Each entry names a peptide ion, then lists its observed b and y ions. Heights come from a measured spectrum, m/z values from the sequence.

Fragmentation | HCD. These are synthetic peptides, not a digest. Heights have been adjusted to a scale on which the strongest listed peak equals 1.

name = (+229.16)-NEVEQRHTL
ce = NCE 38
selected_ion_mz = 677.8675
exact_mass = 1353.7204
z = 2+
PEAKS
233.150 [0.154] <y2+>
344.213 [0.461] <b1+>
370.208 [0.385] <y3+>
473.256 [0.692] <b2+>
493.267 [1.000] <b6++>
526.310 [0.077] <y4+>
561.796 [0.308] <b7++>
572.324 [0.539] <b3+>
612.320 [0.231] <b8++>
654.368 [0.769] <y5+>
701.367 [1.000] <b4+>
783.411 [0.154] <y6+>
829.425 [0.308] <b5+>
882.479 [0.385] <y7+>
985.526 [0.154] <b6+>
1011.522 [0.154] <y8+>

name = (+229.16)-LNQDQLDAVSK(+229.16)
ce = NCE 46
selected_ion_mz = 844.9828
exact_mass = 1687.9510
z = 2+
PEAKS
343.254 [0.820] <b1+>
376.276 [0.400] <y1+>
457.297 [0.550] <b2+>
463.308 [0.520] <y2+>
562.376 [0.160] <y3+>
585.356 [0.240] <b3+>
633.413 [0.320] <y4+>
700.383 [1.000] <b4+>
748.440 [0.100] <y5+>
828.441 [0.230] <b5+>
861.524 [0.020] <y6+>
941.525 [0.080] <b6+>
1056.552 [0.410] <b7+>
1127.589 [0.050] <b8+>

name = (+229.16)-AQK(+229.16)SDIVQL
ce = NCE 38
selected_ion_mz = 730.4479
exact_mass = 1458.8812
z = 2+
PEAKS
260.160 [0.020] <y2+>
301.207 [0.030] <b1+>
429.266 [0.020] <b2+>
437.282 [0.020] <b4++>
494.795 [1.000] <b5++>
551.337 [0.280] <b6++>
600.871 [0.230] <b7++>
664.901 [0.130] <b8++>
988.583 [0.050] <b5+>
1101.667 [0.020] <b6+>
1200.735 [0.020] <b7+>